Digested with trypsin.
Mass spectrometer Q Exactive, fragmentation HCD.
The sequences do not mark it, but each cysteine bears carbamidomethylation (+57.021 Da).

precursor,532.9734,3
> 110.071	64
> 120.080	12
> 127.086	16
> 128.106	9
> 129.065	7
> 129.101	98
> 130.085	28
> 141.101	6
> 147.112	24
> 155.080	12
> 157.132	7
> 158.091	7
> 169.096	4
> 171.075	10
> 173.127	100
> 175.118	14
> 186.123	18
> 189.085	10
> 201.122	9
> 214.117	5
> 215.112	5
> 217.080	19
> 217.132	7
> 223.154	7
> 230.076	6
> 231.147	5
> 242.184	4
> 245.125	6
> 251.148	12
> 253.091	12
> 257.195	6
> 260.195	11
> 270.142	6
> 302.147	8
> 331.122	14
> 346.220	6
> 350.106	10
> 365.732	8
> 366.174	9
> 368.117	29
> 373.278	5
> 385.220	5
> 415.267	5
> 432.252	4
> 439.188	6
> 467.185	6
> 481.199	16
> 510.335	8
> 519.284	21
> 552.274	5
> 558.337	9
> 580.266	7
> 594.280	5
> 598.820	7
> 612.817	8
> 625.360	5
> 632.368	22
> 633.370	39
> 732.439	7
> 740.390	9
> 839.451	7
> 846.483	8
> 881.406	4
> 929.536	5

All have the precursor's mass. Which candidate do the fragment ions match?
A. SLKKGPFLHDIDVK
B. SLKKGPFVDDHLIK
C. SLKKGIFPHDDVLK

Choose B, SLKKGPFVDDHLIK.

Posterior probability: 99%
Identified fragments:
a2	173.13
y1-H2O	129.10
immonium H	110.07
internal DDH	368.12
y1-NH3	130.09
y1	147.11
internal DDHL	481.20
immonium F	120.08
y2	260.20
y6	740.39
b2	201.12
internal DHL	366.17
b11++	612.82
internal GPF	302.15
y4	510.34
y7	839.45
internal VDDH	467.19
y5	625.36
y3	373.28
y2-H2O	242.18